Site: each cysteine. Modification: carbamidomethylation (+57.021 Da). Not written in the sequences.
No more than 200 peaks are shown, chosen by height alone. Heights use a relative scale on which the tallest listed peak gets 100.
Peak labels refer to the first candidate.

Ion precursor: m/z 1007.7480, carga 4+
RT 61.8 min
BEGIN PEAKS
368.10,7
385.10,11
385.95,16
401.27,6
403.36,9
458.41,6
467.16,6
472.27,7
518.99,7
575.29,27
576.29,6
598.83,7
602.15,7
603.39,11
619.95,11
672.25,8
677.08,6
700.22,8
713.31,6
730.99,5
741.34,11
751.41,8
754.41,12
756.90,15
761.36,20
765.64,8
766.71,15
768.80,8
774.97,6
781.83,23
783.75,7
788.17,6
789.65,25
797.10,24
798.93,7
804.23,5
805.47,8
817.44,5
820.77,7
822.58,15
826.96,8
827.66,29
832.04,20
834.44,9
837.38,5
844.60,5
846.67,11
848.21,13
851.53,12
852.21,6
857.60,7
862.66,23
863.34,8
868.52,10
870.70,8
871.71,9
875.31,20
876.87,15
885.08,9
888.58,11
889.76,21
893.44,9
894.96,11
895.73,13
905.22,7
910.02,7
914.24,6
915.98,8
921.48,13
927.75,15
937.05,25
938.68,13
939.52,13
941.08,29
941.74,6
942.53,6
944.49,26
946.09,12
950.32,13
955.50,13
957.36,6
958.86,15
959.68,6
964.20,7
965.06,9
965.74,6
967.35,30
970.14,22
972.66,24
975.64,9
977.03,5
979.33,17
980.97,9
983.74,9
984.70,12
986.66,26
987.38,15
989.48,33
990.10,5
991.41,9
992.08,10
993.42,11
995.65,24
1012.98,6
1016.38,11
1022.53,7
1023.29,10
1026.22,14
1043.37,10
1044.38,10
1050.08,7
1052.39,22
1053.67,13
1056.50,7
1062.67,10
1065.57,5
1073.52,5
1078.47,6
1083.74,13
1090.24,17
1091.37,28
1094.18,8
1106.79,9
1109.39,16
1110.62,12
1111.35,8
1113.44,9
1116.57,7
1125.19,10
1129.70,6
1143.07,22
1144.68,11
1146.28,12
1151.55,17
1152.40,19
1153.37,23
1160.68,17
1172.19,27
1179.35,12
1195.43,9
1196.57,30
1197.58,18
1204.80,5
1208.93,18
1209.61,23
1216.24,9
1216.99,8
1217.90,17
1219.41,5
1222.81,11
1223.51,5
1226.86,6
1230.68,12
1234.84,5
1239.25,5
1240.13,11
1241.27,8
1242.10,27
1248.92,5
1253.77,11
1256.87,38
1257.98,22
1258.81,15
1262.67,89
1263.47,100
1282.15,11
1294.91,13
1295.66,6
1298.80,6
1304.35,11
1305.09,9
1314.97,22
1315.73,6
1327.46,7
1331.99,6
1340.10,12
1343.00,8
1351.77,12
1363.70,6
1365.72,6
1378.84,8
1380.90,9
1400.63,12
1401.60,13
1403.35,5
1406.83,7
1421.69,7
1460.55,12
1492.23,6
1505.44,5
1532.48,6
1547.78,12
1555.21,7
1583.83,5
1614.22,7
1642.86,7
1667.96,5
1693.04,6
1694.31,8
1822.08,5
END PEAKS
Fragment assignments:
* 403.36 = y3 +QQK
* 575.29 = y5 +GD
* 761.36 = y6 +W
* 862.66 = y7 +T
* 1022.53 = y8 +C
* 1109.39 = y9 +S
* 1196.57 = y10 +S
* 1400.63 = y12 +GF
* 1547.78 = y13 +F
* 1262.67 = y34^3+
* 619.95 = b11^2+
* 797.10 = b14^2+ +QLL
* 1343.00 = b25^2+
* 1256.87 = y34-18^3+
* 576.29 = y5 iso1
* 1197.58 = y10 iso1
* 1401.60 = y12 iso1
Best match: LKPGMTRPEVEQLLGKPTECSGAFGFSSCTWGDQQK picked at isotope +1
Probability: 80%
Also possible: LKPGMTRPEVEQ[+0.9840]LLGKPTECSGAFGFSSCTWGDQQK (confidence 5%)
A deamidated peptide is hard to tell from a heavier isotope of the unmodified one.
Measured neutral mass: 4026.963 Da (M+1 peak)

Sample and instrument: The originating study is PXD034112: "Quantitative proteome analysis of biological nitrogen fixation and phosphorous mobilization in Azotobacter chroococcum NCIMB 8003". Sample conditions: organism: Azotobacter chroococcum; strain: NCIMB 8003; material: cells. Cleavage enzyme: trypsin. Instrument and fragmentation method: Orbitrap Fusion, CID. Expect fragment mass errors of up to 0.5 m/z.